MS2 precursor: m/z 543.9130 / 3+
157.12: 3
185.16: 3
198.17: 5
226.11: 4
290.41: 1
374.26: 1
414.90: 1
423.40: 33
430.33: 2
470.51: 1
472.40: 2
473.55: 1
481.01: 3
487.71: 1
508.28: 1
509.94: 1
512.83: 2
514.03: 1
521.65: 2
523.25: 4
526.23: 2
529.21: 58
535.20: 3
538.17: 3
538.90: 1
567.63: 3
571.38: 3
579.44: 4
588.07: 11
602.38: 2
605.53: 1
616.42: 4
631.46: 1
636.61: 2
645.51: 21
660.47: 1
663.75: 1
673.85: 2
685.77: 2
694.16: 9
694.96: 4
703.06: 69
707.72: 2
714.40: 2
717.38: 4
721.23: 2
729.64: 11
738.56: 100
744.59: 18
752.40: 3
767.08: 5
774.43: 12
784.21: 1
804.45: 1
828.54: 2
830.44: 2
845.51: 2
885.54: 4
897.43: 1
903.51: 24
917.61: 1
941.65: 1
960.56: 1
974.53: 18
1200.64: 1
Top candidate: [Carbamidomethyl]-PADDDVDHEFRTR
Confidence: more likely than not
Assignments: y1-H2O 157.12; a2 198.17; b2 226.11; y6(2+) 423.40; y7(2+) 481.01; b9(2+) 526.23; precursor-H2O(3+) 538.17; b5 571.38; y9(2+) 588.07; y10(2+) 645.51; y11-H2O(2+) or y11-NH3(2+) 694.16; y11(2+) 703.06; y12-H2O(2+) or y12-NH3(2+) 729.64; y12(2+) 738.56; y6 845.51

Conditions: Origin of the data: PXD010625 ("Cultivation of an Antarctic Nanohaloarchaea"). Sample details: run type: fraction series; organism: Candidatus Nanohaloarchaeum antarcticus with Halorubrum lacusprofundi (enrichment co-culture); material: cells (whole cell protein extract); extract: SDS-PAGE gel slice, in-gel trypsin digest; fraction: gel slice 52-95 kDa. Enzyme: trypsin. The mass spectrometer was Orbitrap Fusion Lumos. Fragments were measured at unit resolution, so match them within 0.5 m/z.